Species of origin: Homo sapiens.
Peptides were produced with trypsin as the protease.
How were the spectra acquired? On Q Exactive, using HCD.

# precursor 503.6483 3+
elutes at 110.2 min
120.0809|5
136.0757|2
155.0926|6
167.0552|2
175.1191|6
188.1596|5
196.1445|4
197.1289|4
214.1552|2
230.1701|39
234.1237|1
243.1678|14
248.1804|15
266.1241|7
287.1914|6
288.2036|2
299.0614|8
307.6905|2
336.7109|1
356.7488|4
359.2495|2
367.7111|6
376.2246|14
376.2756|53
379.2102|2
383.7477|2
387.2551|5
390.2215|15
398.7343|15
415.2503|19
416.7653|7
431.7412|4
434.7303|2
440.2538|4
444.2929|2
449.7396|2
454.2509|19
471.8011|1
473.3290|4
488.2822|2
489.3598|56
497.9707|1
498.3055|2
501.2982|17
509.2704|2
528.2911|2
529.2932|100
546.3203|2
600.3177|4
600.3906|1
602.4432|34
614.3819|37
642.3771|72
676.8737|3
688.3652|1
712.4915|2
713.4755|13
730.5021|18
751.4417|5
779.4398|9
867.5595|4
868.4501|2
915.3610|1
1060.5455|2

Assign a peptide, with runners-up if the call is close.
[TMT6plex]-GQNLHQILK[TMT6plex]
Estimated confidence: 0.99
Other candidates: -

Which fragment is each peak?
230.1701 = intact tag | 266.1241 = HQ internal | 287.1914 = b1 | 359.2495 = y1-NH3 | 376.2756 = y1 | 379.2102 = LHQ internal | 387.2551 = a2 | 390.2215 = b5++ | 415.2503 = b2 | 454.2509 = b6++ | 489.3598 = y2 | 497.9707 = p-NH3+++ | 498.3055 = p-NH3+++ 13C | 501.2982 = a3 | 529.2932 = b3 | 602.4432 = y3 | 614.3819 = a4 | 642.3771 = b4 | 712.4915 = y4-H2O | 713.4755 = y4-NH3 | 730.5021 = y4 | 751.4417 = a5 | 779.4398 = b5 | 867.5595 = y5

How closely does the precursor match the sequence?
Calculated m/z 503.6486 implies an error of -0.6 ppm.

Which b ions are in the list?
b1, b2, b3, b4, b5 and b6.

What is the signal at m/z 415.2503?
You are looking at b2 at m/z 415.2503, which corresponds to the first 2 residues (GQ), charge 1+.

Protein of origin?
Focadhesin (FOCAD, Q5VW36), residues 465 to 473.